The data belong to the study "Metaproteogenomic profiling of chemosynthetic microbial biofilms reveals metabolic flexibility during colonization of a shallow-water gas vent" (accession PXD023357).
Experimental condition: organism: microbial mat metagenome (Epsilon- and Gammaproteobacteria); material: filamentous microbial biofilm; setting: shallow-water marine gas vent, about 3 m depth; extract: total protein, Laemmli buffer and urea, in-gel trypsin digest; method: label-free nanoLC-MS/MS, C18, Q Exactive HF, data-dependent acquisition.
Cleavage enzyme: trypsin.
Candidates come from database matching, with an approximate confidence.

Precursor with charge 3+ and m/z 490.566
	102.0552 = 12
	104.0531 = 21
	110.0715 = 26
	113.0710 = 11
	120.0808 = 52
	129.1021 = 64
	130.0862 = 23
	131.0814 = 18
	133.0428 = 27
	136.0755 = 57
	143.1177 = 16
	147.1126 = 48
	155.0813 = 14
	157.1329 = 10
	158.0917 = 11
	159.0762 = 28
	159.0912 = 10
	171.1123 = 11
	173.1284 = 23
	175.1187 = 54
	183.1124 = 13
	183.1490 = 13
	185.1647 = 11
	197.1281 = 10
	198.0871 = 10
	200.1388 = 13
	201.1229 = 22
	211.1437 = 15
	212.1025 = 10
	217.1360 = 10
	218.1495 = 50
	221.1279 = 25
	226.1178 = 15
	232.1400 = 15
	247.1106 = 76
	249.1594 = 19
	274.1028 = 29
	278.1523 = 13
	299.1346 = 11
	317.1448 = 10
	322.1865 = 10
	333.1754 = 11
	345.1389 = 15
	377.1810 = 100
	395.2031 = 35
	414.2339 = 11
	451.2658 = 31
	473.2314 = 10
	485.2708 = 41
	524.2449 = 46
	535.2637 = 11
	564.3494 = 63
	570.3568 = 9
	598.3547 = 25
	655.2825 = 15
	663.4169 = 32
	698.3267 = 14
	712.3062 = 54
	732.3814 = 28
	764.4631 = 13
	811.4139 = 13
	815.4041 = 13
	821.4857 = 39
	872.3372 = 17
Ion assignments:
175.1187  y1
232.1400  y2
395.2031  y3
524.2449  y4
655.2825  y5
712.3062  y6
872.3372  y7
414.2339  b4
485.2708  b5
598.3547  b6
815.4041  b8
158.0917  y1-NH3
570.3568  a6
102.0552  E immonium
104.0531  M immonium
133.0428  C(cam) immonium
136.0755  Y immonium
Putative peptide: KGDIALC(cam)GMEYGR (very strong)
Modified residues: carbamidomethylation on C7
Elemental formula: C61H100N18O20S2
Intensity explained: 29%
Bond coverage: 9 of 12
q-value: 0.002
Measured neutral mass: 1468.676 Da
Residues whose order the peaks leave open: K1-I4